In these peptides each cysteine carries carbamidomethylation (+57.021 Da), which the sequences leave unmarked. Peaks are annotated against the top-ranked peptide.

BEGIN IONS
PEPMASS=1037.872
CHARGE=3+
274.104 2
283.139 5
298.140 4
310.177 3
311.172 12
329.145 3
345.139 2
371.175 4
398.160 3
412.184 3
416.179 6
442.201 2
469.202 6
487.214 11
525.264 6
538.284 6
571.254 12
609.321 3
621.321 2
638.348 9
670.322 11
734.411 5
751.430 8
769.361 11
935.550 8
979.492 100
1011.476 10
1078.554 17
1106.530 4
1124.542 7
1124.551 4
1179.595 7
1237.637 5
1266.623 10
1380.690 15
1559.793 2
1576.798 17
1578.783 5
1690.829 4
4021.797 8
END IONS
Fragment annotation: y2 +YK 310.18, y4 +EV 538.28, y5 +A 609.32, y6 +C 769.36, y8 +PI 979.49, y9 +V 1078.55, y10 +T 1179.60, y11 +S 1266.62, y12 +N 1380.69, y14 +PV 1576.80, y15 +N 1690.83, b4 329.15, b5 +S 416.18, b6 +A 487.21, b11 1011.48, b12 +L 1124.55, b13 +I 1237.64, y14-NH3 1559.79, b5-H2O 398.16, b6-H2O 469.20, b12-H2O 1106.53, ADS internal 274.10, ANP internal 283.14, APE internal 298.14, NPV internal 311.17, AADS internal 345.14, PIC internal 371.18, PEAN internal 412.18, PEANL internal 525.26, PICAE internal 571.25, PEANLL internal 638.35, PICAEV internal 670.32
ID: AAADSAPEANLLIIANPVNSTVPICAEVYK
Conf.: 0.99
Modifications: only the fixed ones
Formula: C137H223N35O45S
Source protein: Malate dehydrogenase (BJF96_g5591, A0A2J8CJ05)
Species: Verticillium dahliae

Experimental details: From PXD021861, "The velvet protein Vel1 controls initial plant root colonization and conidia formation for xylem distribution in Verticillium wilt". The sample comes from Verticillium dahliae JR2. Conditions of this sample: strain: JR2; material: mycelium; medium: potato dextrose medium; time: 72 h growth; extract: GFP-Trap affinity pull-down. Digestion was done with trypsin. Mass spectrometer: Q Exactive HF. Processing: isotope clusters collapsed and converted to charge 1; other peaks left as measured.